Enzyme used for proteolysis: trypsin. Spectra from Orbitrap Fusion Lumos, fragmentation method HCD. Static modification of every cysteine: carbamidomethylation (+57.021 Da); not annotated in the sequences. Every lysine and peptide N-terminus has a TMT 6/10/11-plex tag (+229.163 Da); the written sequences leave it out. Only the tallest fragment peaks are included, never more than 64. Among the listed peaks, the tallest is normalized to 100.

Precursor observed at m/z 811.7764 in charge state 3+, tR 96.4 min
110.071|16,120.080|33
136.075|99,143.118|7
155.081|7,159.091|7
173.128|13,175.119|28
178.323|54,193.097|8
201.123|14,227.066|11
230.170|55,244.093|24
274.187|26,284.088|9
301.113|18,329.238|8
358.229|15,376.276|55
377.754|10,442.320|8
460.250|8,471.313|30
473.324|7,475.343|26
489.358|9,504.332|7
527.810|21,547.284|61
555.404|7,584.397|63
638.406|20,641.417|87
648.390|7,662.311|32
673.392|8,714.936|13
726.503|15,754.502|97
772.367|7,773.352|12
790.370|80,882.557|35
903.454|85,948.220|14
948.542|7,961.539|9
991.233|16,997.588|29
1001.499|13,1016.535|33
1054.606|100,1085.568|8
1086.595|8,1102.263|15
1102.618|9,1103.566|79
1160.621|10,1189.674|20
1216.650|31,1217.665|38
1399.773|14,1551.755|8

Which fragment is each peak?
mz,ion
175.119,y1
274.187,y2
460.250,y4
547.284,y5
662.311,y6
790.370,y7
903.454,y8
1016.535,y9
1103.566,y10
1216.650,y11
1551.755,y14
358.229,b1
471.313,b2
584.397,b3
641.417,b4
754.502,b5
882.557,b6
997.588,b7
1054.606,b8
1217.665,b9
1085.568,y10-H2O
1399.773,b11-H2O
726.503,a5
1189.674,a9
173.128,LS-CO internal
201.123,LS internal
244.093,QD internal
301.113,QDG internal
136.075,Y immonium
230.170,whole tag

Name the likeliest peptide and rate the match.
1) QLIGIQDGYLSLLQDSGEVR (prob. 0.99)

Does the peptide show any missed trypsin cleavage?
No missed cleavages.

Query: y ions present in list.
y1, y2, y4, y5, y6, y7, y8, y9, y10, y11 and y14.

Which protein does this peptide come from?
Eukaryotic translation initiation factor 5A-1 (EIF5A, P63241), residues 90 to 109.

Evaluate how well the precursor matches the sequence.
The calculated m/z equals 811.7777; accordingly, the error equals -1.7 ppm.